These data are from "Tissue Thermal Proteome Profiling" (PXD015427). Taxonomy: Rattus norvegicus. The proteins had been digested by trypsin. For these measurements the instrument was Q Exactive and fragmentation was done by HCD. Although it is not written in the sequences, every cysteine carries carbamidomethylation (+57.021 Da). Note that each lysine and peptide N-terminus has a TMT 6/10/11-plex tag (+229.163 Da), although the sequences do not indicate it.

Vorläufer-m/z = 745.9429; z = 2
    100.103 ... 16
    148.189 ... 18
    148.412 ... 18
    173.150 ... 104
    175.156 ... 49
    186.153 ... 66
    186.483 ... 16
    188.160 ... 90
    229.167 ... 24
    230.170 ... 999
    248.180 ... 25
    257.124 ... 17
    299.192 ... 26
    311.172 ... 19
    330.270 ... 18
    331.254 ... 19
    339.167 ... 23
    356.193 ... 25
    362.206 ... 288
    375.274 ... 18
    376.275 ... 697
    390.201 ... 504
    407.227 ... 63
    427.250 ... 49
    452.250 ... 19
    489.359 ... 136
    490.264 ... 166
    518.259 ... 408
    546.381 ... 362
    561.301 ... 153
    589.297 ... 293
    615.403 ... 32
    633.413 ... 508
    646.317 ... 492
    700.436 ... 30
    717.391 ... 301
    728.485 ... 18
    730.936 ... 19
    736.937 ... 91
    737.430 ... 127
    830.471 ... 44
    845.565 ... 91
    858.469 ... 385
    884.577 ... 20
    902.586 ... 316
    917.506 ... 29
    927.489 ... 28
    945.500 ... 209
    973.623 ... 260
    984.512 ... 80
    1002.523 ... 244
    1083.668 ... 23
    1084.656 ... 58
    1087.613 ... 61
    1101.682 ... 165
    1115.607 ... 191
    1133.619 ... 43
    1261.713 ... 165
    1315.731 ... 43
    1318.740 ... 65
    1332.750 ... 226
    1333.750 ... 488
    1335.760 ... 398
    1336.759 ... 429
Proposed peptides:
* CQAGVLSGIK (confidence 99%)
Bonds covered: 8 of 9; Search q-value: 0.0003; Protein match: Platelet endothelial cell adhesion molecule (Pecam1, Q3SWT0); Protein positions: 195-204; Protein's organism: Rattus norvegicus; Measured neutral mass: 1489.871 Da
Assignments: 230.17: tag ion, 376.28: y1, 633.41: y4, 390.20: b1, 646.32: b4, 518.26: b2, 858.47: b6, 546.38: y3, 902.59: y7, 589.30: b3, 362.21: a1, 973.62: y8, 1002.52: b8, 945.50: b7, 1115.61: b9, 490.26: a2, 1101.68: y9, 561.30: a3, 489.36: y2, 737.43: parent-NH3 2+, 736.94: parent-H2O 2+, 845.57: y6, 984.51: b8-H2O, 1087.61: a9, 1084.66: y9-NH3, 830.47: a6, 615.40: y4-H2O, 917.51: a7, 927.49: b7-H2O, 356.19: internal-QAGV, 1083.67: y9-H2O, 884.58: y7-H2O, 728.49: y5-H2O, 257.12: internal-QAG